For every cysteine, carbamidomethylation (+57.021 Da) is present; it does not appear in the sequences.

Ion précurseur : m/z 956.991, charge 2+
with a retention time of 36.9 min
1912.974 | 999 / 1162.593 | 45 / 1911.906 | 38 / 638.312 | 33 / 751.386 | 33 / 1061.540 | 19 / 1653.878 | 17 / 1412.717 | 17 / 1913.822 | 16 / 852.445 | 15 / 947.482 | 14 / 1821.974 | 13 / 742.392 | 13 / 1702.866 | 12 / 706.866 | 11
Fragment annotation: 947.482 (y8+); 1061.540 (y10+); 1162.593 (y11+); 1412.717 (y13+); 706.866 (y13++); 742.392 (y14++); 1653.878 (y16+); 638.312 (b6+); 751.386 (b7+); 852.445 (b8+); 1912.974 (parent+)
Proposed peptide: VCGIAHITGGGLYENVPR
Assignment confidence: probable, 90%
Modifications: only the fixed ones; Formula: C83H133N25O25S; Monoisotopic mass: 1911.9625 Da; Intensity explained: 94%; Backbone bonds with an ion: 7 of 17; Protein: Phosphoribosylformylglycinamidine cyclo-ligase (purM, A0A3M7THI9); Organism: Chryseobacterium nematophagum; Measured neutral mass: 1911.967 Da; Residues the ladder does not order: V1-C2, G3-I4, G11-R18

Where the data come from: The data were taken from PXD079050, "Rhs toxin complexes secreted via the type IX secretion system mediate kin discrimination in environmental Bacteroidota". The sample derives from Chryseobacterium nematophagum. Recorded for this sample: material: culture supernatant (secreted proteins); time: overnight culture; extract: TCA precipitation. Enzyme: trypsin. The experiment used timsTOF HT as its mass spectrometer.